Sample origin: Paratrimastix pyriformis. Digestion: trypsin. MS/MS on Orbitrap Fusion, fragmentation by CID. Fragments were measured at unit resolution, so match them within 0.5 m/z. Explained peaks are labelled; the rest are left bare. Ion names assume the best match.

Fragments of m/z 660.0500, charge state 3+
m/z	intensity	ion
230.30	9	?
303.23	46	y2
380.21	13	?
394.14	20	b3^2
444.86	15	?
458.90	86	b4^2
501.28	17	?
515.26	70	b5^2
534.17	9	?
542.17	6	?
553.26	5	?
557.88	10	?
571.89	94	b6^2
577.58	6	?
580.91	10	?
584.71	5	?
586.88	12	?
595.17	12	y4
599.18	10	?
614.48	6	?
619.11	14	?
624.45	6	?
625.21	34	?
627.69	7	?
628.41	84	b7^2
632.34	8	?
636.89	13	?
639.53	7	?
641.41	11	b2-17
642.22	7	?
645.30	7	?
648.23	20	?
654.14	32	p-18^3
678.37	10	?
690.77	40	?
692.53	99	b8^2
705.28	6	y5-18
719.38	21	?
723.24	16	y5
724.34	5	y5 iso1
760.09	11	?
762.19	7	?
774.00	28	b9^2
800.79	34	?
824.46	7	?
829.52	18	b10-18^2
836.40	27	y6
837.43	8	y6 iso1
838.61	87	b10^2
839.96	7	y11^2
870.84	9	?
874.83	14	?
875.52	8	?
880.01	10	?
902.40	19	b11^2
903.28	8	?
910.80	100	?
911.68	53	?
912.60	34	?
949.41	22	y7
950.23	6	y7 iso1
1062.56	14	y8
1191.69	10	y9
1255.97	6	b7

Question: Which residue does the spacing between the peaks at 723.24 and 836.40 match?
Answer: Between the peaks lies a gap of 113.16, matching leucine or isoleucine (L/I), for which the residue mass is 113.08.

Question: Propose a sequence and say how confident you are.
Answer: (tmt)-AK(tmt)EEIILQYEQR (confident)

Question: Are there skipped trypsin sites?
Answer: The peptide has 1, after K2.